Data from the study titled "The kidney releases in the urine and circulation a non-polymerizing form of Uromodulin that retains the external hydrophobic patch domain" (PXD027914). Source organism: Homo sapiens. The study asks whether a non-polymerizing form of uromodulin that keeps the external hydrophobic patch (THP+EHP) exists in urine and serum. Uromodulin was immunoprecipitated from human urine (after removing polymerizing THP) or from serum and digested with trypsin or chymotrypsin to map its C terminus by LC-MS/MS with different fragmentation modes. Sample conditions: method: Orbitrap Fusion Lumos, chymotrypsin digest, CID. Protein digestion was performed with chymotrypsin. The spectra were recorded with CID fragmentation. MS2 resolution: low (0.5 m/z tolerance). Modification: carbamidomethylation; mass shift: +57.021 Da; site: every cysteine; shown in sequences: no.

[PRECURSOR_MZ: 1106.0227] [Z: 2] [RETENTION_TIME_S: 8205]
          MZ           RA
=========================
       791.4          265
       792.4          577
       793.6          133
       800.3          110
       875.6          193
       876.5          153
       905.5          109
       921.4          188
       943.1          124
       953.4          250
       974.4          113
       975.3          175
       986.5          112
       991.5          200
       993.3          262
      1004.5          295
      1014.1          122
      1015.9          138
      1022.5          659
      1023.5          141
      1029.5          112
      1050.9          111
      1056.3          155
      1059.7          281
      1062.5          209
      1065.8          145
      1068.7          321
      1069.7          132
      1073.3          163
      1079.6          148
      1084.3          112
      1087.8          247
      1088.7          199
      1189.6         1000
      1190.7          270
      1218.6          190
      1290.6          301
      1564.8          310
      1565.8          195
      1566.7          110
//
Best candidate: AYPSISSSGATPVFDNIWNQG - 60% or something else - 40%
Fragment ions: 921.4 b10 | 993.3 y8 | 1004.5 b11-H2O | 1022.5 b11 | 1023.5 b11 13C | 1189.6 y10 | 1190.7 y10 13C | 1218.6 b13 | 1290.6 y11